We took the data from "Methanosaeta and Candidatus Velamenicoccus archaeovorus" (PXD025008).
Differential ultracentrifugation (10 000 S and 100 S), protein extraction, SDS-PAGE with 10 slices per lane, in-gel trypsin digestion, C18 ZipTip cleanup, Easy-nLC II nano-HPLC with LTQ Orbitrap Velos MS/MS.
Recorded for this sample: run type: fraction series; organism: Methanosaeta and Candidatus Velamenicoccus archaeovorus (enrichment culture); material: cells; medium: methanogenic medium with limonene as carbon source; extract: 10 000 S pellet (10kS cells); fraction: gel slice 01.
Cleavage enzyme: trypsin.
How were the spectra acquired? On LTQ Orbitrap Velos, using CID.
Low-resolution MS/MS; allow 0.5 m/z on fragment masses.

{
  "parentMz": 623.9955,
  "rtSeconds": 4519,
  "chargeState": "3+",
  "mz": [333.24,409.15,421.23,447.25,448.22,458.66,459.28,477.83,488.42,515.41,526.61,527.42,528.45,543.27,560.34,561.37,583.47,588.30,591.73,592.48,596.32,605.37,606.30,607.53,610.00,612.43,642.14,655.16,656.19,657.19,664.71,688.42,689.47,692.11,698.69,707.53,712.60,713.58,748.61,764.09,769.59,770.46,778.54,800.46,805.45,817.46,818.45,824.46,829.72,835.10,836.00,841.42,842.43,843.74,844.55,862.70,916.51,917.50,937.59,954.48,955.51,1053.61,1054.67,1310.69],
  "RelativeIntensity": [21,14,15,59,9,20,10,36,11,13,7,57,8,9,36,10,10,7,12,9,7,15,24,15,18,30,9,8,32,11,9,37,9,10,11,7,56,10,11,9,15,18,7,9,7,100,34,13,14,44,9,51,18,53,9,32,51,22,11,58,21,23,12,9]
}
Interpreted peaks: y2+ 333.24 | b8++ 421.23 | y3+ 447.25 | y3+ isotope 448.22 | b9++ 477.83 | y8++ 515.41 | b10++ 527.42 | b5+ 543.27 | y4+ 560.34 | y4+ isotope 561.37 | b11++ 591.73 | b12++ 656.19 | y11++ 664.71 | y5+ 688.42 | y5+ isotope 689.47 | b13++ 712.60 | b14++ 769.59 | b7+ 770.46 | y6-NH3+ 800.46 | y6+ 817.46 | y6+ isotope 818.45 | b8+ 841.42 | b8+ isotope 842.43 | y14++ 843.74 | b15++ 862.70 | y7+ 916.51 | y7+ isotope 917.50 | b9+ 954.48 | b9+ isotope 955.51 | b10+ 1053.61 | b10+ isotope 1054.67 | b12+ 1310.69
What it could be:
1. ALNDEINALVEQINWK (99%)
Elemental formula: C83H132N22O27 | Theoretical neutral mass: 1868.9632 Da | Precursor error: +0.8 ppm | Bond coverage: 11 of 15